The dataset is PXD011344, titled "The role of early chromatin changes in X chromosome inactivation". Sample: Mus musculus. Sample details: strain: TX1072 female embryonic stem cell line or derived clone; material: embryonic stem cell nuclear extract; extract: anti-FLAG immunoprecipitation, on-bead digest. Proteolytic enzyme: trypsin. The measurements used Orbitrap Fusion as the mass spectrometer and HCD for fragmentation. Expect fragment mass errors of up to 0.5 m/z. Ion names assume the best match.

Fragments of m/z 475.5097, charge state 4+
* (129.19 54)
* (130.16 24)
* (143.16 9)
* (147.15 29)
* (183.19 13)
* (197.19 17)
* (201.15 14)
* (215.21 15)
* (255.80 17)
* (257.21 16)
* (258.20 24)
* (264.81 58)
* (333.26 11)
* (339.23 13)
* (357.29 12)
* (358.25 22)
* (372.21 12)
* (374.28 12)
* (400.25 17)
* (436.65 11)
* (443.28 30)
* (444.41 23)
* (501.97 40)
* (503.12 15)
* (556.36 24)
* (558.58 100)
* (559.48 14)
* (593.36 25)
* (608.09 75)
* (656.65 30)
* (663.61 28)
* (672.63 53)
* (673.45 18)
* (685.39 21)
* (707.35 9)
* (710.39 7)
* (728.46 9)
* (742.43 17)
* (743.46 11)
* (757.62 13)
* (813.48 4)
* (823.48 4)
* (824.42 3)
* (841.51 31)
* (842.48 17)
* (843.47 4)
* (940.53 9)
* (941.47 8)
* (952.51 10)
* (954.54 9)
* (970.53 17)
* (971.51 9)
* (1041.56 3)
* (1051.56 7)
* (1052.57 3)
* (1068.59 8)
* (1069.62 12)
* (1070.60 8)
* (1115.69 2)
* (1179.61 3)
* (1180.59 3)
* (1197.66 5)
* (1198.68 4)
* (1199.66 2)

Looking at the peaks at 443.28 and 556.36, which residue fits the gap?
The gap equals 113.08 and corresponds to leucine or isoleucine (L/I), which has a residue mass of 113.08.

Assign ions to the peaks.
- y1, 147.15
- y3, 374.28
- y8^2, 501.97
- y9, 1115.69
- y9^2, 558.58
- y10^2, 608.09
- y11^2, 672.63
- y13^2, 757.62
- b3, 257.21
- b5, 443.28
- b6, 556.36
- b7, 685.39
- y2-NH3, 258.20
- y3-NH3, 357.29
- y10-NH3, 1197.66
- y11-H2O^2, 663.61
- y15-H2O^2, 841.51
- b2-NH3, 183.19
- a4, 358.25
- y1-H2O or b3^2, 129.19
- y10-NH3 M+1, 1198.68

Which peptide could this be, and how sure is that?
AKGEGIEVLDRDIEVQK [near certain, 99%]

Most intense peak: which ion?
The m/z 558.58 peak is y9^2, meaning the last 9 residues (LDRDIEVQK), charge 2+.

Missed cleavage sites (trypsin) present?
The count is 2, after K2 and R11.

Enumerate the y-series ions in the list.
y1, y3, y8, y9, y10, y11 and y13.